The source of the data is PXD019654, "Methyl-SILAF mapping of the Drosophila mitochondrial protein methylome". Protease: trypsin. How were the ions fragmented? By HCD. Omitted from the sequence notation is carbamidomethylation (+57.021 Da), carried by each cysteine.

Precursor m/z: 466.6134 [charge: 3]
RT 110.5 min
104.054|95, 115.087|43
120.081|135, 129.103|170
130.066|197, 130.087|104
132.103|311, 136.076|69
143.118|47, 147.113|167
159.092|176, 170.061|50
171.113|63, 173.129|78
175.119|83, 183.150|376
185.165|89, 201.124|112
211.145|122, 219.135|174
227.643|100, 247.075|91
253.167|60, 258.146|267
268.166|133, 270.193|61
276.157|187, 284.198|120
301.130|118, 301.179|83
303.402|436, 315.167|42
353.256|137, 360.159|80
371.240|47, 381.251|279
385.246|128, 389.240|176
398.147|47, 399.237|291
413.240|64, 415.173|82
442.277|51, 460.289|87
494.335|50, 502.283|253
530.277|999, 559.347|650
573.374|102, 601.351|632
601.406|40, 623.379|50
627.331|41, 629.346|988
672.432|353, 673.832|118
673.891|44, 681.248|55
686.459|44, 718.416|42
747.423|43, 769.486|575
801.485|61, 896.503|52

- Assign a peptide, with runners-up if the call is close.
  IREMVPLGLIEK, probability 99%

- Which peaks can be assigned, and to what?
  104.054: immonium M; 129.103: y1-H2O; 130.087: y1-NH3; 143.118: int. LG-CO; 147.113: y1; 171.113: int. LG; 183.150: int. PL-CO; 211.145: int. PL; 253.167: b2-NH3; 258.146: y2-H2O; 268.166: int. PLG; 270.193: b2; 276.157: y2; 284.198: int. LGL; 360.159: int. EMV; 371.240: a3; 381.251: int. PLGL; 385.246: y7++; 389.240: y3; 399.237: b3; 413.240: int. GLIE; 494.335: int. PLGLI; 502.283: a4; 530.277: b4; 559.347: y5; 601.351: a5; 623.379: int. PLGLIE; 629.346: b5; 672.432: y6; 769.486: y7; 896.503: b8

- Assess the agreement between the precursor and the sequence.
  We calculate m/z 466.6110, so the error is +5.1 ppm.

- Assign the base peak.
  m/z 530.277 corresponds to b4, i.e. the first 4 residues (IREM), charge 1+.

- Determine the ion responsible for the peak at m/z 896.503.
  m/z 896.503: b8, the first 8 residues (IREMVPLG), charge 1+.

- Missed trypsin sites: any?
  1 in total, after R2.